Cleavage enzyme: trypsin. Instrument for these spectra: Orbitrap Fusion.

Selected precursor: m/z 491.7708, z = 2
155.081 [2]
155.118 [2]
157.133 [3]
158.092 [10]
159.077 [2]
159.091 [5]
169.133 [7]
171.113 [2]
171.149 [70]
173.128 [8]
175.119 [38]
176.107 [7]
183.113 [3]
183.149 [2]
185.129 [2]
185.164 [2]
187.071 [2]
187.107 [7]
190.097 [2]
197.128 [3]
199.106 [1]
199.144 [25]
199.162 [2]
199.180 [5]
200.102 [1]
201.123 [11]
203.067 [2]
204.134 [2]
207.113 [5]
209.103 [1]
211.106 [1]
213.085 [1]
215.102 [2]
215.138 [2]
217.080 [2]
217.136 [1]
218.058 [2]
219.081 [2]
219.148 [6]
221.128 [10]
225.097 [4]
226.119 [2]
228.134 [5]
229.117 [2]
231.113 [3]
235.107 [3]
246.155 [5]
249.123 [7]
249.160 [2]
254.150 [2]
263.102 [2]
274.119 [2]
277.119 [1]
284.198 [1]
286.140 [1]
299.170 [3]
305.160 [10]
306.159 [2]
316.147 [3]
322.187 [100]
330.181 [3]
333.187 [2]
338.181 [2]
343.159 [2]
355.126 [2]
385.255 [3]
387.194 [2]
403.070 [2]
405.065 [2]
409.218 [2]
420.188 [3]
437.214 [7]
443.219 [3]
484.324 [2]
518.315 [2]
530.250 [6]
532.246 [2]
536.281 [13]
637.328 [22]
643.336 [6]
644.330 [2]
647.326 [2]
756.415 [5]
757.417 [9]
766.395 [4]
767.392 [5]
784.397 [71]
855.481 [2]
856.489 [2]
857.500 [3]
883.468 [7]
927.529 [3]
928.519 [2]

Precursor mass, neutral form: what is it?
It comes to 981.527 Da, via (m/z − 1.00728) × 2.

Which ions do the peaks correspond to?
175.12 [y1] | 322.19 [y2] | 437.21 [y3] | 536.28 [y4] | 637.33 [y5] | 784.40 [y6] | 883.47 [y7] | 199.14 [b2] | 158.09 [y1-NH3] | 305.16 [y2-NH3] | 420.19 [y3-NH3] | 766.40 [y6-H2O] | 171.15 [a2] | 187.11 [int VD-CO] | 215.10 [int VD] | 221.13 [int FT-CO] | 231.11 [int FT-H2O] | 235.11 [int DF-CO] | 249.12 [int FT] | 263.10 [int DF]

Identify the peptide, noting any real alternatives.
VVFTVDFR, 0.99
Apparently also in the isolation window: LSDVQAVIISHMR/3 at m/z 490.27, with 201.12 [b2] | 306.16 [y2] | 316.15 [b3] | 443.22 [y3] | 530.25 [y4] | 643.34 [y5] | 756.42 [y6] | 855.48 [y7]